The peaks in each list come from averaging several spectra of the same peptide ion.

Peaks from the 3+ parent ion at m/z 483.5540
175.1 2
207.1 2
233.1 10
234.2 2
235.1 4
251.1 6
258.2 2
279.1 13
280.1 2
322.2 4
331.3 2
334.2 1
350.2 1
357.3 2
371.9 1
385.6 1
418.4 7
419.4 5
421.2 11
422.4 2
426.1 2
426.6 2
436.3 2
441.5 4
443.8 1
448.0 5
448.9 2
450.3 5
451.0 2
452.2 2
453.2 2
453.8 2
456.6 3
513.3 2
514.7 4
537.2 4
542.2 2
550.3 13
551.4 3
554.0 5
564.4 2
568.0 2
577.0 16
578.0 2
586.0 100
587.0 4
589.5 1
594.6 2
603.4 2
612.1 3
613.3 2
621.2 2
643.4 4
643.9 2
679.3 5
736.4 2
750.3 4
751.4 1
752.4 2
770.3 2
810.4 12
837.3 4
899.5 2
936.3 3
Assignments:
y2 +M(ox)R	322.2
y3 +V	421.2
y4 +E	550.3
y5 +E	679.3
y6 +A	750.3
y7 +S	837.3
y9++ +HV	537.2
y10++ +P	586.0
y11++ +D	643.4
b2 +YD	279.1
b4 +PH	513.3
b7 +VSA	770.3
b8++ +E	450.3
b9++ +E	514.7
y10-H2O++	577.0
a2	251.1
y3 M+1	422.4
y4 M+1	551.4
y6 M+1	751.4
Best match: YDPHVSAEEVM(ox)R
Estimated probability: 99%
Modifications: oxidation on M11
Formula: C61H93N17O22S
Matched intensity: 62%
Cleavages seen: 10 of 11
Residues the ladder does not order: M11-R12

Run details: The material is from Schizosaccharomyces pombe. Spectra were acquired by CID fragmentation. Fragment tolerance: 0.5 m/z.